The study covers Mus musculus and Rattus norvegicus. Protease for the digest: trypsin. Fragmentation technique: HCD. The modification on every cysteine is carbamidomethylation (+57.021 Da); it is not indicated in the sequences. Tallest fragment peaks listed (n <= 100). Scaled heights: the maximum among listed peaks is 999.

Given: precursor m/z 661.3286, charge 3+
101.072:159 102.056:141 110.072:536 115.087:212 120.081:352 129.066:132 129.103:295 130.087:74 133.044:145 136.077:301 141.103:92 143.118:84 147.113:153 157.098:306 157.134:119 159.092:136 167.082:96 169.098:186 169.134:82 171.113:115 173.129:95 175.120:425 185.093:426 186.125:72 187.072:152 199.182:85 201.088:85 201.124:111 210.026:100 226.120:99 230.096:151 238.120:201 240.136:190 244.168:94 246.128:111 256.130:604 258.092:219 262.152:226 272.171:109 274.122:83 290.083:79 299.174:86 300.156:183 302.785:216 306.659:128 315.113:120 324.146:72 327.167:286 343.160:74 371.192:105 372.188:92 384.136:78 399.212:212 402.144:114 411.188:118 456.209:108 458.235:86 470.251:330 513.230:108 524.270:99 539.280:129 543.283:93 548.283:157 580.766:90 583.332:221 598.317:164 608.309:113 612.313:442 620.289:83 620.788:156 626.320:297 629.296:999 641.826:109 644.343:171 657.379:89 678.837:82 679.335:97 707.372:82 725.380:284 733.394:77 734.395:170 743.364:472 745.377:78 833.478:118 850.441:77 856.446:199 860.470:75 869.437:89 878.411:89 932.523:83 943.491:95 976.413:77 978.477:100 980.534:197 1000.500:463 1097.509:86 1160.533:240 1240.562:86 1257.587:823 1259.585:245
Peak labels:
y1	175.120
y2	262.152
y3	399.212
y4	470.251
y5	583.332
y6	743.364
y6^2+	372.188
y7	856.446
y8	943.491
y9	1000.500
y10	1160.533
y10^2+	580.766
y11	1257.587
y11^2+	629.296
y12^2+	678.837
b2	185.093
b3	256.130
b4	327.167
b5	456.209
b6	513.230
b7	626.320
b8	725.380
y11-NH3	1240.562
y11-H2O^2+	620.289
y11-NH3^2+	620.788
b2-H2O	167.082
b3-H2O	238.120
b7-H2O	608.309
b8-H2O	707.372
a2	157.098
a4	299.174
a7	598.317
int. PA-CO	141.103
int. GL-CO	143.118
int. PA	169.098
int. GL	171.113
int. SL-CO	173.129
int. EG	187.072
int. AE	201.088
int. SL	201.124
int. PC-CO	230.096
int. PAA	240.136
int. LC-CO	246.128
int. PC	258.092
int. LC	274.122
int. EGL	300.156
int. PCG	315.113
int. AEGL	371.192
int. PCGS	402.144
int. PAAEGL	539.280
imm(E)	102.056
imm(H)	110.072
imm(C(cam))	133.044
y12^2+ iso1	679.335
Ranked matches:
  SPAAEGLVPCGSLCIAHSR [99%]
Modifications: only the fixed ones; Formula: C82H136N26O27S2; Mass error: +6.6 ppm; Backbone bonds with an ion: 17 of 18; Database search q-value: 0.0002; Neutral mass: 1980.964 Da; Order not shown by the fragments: S1-P2